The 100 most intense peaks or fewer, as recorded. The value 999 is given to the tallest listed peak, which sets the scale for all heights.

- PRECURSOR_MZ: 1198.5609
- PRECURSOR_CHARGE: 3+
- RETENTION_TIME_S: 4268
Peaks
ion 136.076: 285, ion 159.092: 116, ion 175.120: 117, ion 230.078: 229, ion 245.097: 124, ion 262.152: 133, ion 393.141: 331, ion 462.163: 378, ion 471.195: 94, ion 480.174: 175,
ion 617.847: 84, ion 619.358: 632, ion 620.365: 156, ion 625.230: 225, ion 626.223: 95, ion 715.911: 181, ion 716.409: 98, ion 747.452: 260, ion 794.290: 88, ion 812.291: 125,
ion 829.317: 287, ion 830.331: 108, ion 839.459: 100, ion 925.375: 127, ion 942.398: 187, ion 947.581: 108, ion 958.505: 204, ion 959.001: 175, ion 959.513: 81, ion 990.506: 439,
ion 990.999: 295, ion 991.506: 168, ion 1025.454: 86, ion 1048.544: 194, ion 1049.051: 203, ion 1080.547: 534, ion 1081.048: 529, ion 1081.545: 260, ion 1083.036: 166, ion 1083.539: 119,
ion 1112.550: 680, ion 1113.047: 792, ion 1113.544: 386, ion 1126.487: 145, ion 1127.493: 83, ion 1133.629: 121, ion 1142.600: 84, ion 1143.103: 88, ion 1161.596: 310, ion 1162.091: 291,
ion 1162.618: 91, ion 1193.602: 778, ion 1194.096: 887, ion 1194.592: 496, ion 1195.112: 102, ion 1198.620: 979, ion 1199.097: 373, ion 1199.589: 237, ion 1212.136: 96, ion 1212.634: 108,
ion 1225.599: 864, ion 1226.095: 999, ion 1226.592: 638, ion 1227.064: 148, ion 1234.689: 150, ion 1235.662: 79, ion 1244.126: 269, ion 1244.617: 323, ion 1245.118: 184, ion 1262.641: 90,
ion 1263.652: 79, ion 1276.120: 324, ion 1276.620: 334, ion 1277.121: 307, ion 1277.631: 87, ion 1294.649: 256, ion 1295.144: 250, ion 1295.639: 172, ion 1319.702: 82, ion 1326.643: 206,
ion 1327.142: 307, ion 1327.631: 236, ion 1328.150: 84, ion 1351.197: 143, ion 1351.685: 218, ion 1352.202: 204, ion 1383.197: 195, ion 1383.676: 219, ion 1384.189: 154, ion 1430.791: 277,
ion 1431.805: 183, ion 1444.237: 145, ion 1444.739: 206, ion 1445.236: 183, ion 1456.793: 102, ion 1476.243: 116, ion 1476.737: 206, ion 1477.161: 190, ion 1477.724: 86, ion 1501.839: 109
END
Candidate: NDYSYWLTTPEPM[Oxidation]PM[Oxidation]SM[Oxidation]APVTGESIKPFISR [low, 60%]; or NDYSYWLTTPEPM[Oxidation]P[Oxidation]M[Oxidation]SMAPVTGESIKPFISR [very low, 5%]; or NDYSYWLTTPEP[Oxidation]MPM[Oxidation]SM[Oxidation]APVTGESIKPFISR [very low, 5%]
Same sequence; the site is what is uncertain.
Observed mass: 3592.661 Da
Peaks accounted for (best match): Y immonium = 136.076; W immonium = 159.092; y1 = 175.120; b2 = 230.078; int(PM[Oxidation]) = 245.097; y2 = 262.152; b3 = 393.141; b4-H2O = 462.163; int(PEPM[Oxidation]) = 471.195; b4 = 480.174; y11++ = 617.847; y5 = 619.358; y5 M+1 = 620.365; b5-H2O = 625.230; b5-NH3 = 626.223; y13++ = 715.911; y13++ M+1 = 716.409; y6 = 747.452; b6-NH3 = 812.291; b6 = 829.317; b7-NH3 = 925.375; b7 = 942.398; y8 = 947.581; y18-CH4SO++ = 958.505; y18-CH4SO++ M+1 = 959.001; y18++ = 990.506; b8-H2O = 1025.454; y20-CH4SO++ = 1080.547; y20-CH4SO++ M+1 = 1081.048; y20-CH4SO++ M+2 = 1081.545; y20++ = 1112.550; y20++ M+1 = 1113.047; y20++ M+2 = 1113.544; b9-H2O = 1126.487; b9-H2O M+1 = 1127.493; y10 = 1133.629; y22-CH4SO++ = 1193.602; y22-CH4SO++ M+1 = 1194.096; y22-CH4SO++ M+2 = 1194.592; y22++ = 1225.599; y22++ M+1 = 1226.095; y22++ M+2 = 1226.592; y11 = 1234.689; y23-CH4SO++ = 1244.126; y23-CH4SO++ M+1 = 1244.617; y23-CH4SO++ M+2 = 1245.118; y23++ = 1276.120; y23++ M+1 = 1276.620; y23++ M+2 = 1277.121; y23++ M+3 = 1277.631; y24-CH4SO++ = 1294.649; y24-CH4SO++ M+1 = 1295.144; y24-CH4SO++ M+2 = 1295.639; y24++ = 1326.643; y24++ M+1 = 1327.142; y25-CH4SO++ = 1351.197; y25++ = 1383.197; y13 = 1430.791; y13 M+1 = 1431.805; y26-CH4SO++ = 1444.237; y26-CH4SO++ M+1 = 1444.739; y26-CH4SO++ M+2 = 1445.236; y26++ = 1476.243; y26++ M+1 = 1476.737; y14 = 1501.839

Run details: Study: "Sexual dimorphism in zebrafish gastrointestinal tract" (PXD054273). The origin of the sample is Danio rerio. Sample conditions: material: gastrointestinal tract. Proteolytic enzyme: trypsin. The instrument in this experiment was Q Exactive HF; ions were fragmented by HCD.